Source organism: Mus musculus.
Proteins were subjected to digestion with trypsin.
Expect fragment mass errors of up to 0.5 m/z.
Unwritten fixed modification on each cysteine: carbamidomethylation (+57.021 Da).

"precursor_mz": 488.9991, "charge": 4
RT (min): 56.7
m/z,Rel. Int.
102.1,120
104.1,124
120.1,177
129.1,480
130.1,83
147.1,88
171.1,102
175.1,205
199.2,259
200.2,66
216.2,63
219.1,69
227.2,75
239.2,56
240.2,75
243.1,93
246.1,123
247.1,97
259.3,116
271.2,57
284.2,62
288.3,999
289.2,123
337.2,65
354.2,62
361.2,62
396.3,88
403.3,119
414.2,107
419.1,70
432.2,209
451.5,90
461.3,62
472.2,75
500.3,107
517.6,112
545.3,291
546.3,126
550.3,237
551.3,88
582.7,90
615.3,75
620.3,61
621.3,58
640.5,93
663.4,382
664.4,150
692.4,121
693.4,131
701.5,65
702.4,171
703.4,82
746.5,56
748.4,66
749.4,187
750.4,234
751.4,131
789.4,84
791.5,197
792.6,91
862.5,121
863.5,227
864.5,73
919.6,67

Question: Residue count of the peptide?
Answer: Residues: 16.

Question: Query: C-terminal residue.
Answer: Arginine (R)

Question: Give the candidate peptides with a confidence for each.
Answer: SSKELEDMNQKLFDLR
Match confidence: 99%

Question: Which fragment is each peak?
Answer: 288.3 is y2 | 663.4 is y5 | 545.3 is b5 | 550.3 is y4 | 432.2 is b4 | 175.1 is y1 or b2 | 791.5 is y6 | 120.1 is Imm-F | 702.4 is b12²⁺ | 664.4 is y5 13C | 693.4 is b12-H2O²⁺ | 546.3 is b5 13C | 104.1 is Imm-M | 403.3 is y3 | 414.2 is b4-H2O | 640.5 is y10²⁺ | 792.6 is y6 13C | 582.7 is y9²⁺ | 551.3 is y4 13C | 147.1 is a2 | 396.3 is y6²⁺ | 789.4 is b7 | 919.6 is y7 | 271.2 is y2-NH3

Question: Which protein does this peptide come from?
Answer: Troponin I, fast skeletal muscle (Tnni2, P13412), residues 89 to 104.

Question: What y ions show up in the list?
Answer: y2, y3, y4, y5, y6, y7, y9 and y10.

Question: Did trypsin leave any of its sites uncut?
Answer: 2 (after K3 and K11).

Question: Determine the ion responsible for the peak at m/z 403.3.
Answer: Ion y3 is the peak at m/z 403.3: the last 3 residues (DLR), charge 1+.